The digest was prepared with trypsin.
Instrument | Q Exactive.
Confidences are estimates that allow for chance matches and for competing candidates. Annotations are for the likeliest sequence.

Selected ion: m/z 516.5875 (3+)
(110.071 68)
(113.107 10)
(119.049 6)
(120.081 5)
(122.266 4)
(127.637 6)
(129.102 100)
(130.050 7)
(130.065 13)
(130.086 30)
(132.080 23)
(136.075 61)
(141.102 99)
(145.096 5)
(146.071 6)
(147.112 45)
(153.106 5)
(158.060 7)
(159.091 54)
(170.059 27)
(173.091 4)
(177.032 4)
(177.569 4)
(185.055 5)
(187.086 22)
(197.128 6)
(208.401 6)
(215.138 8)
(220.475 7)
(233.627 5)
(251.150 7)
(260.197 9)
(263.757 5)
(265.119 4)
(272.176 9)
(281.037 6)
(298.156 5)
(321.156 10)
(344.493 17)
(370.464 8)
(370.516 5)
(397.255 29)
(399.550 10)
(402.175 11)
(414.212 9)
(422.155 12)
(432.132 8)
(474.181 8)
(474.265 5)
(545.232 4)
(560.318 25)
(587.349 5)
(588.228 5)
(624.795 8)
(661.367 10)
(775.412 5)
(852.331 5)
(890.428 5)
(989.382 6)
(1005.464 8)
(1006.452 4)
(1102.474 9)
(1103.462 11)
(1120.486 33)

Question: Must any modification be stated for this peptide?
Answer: No.

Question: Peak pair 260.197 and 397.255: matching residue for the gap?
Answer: Peak-to-peak difference 137.058; matches histidine (H), residue mass 137.059.

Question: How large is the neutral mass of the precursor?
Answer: From (m/z − 1.00728) × 3 we get 1546.741 Da.

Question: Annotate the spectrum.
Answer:
immonium H	110.07
y1-H2O	129.10
y1-NH3	130.09
immonium Y	136.08
y1	147.11
immonium W	159.09
int HL	251.15
y2	260.20
int TY	265.12
a2	272.18
y3	397.26
int TYH	402.18
int YHL	414.21
int KDDD	474.18
int WKDD	545.23
y4	560.32
y10²⁺	624.80
y5	661.37
y6	775.41
y7	890.43
y8	1005.46
y9-H2O	1102.47
y9-NH3	1103.46
y9	1120.49

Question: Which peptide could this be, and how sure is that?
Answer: LWKDDDNTYHLK (confidence 95%)

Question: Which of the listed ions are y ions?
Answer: y1, y2, y3, y4, y5, y6, y7, y8, y9 and y10.